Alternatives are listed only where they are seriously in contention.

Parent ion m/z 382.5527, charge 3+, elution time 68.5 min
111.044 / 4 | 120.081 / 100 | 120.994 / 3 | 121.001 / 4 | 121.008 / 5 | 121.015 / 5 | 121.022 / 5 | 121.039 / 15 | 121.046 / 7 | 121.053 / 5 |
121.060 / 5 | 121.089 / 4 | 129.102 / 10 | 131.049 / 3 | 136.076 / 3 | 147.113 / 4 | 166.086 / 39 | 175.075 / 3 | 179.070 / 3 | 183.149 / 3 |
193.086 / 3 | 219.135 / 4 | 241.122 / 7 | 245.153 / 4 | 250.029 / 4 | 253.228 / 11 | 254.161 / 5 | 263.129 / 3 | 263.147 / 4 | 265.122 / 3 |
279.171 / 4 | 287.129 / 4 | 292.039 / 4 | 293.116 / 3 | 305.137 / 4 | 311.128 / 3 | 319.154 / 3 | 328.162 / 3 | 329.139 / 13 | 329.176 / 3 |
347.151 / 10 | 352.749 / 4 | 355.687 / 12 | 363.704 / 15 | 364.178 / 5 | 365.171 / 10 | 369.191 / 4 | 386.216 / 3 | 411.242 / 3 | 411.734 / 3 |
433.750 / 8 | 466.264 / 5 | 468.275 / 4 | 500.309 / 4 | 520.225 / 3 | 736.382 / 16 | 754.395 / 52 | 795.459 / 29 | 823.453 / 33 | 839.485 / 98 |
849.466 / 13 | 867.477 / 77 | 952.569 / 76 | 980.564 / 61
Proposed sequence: RPDRQTLLF (confidence 0.99)
PTMs: none
Calculated monoisotopic mass: 1144.6353 Da
Matched intensity: 63%
Source protein: ATP-dependent RNA helicase DDX42 (DDX42, Q86XP3)
Residues: 429-437
Taxon: Homo sapiens
Observed mass: 1144.636 Da
Explained peaks: {"120.08": "imm. F", "166.09": "y1", "254.16": "b2", "263.15": "b4^2", "279.17": "y2", "369.19": "b3", "386.22": "RQT internal", "736.38": "b6-H2O", "754.40": "b6", "839.49": "a7", "849.47": "b7-H2O", "867.48": "b7", "952.57": "a8", "980.56": "b8"}

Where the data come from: Source organism: Homo sapiens. Sample details: material: primary tumor tissue (colon); clinical group: colorectal adenocarcinoma; extract: HLA class I peptides (W6/32 immunoprecipitation). The peptides were not produced by a protease digestion step. Spectra were acquired on Orbitrap Ascend.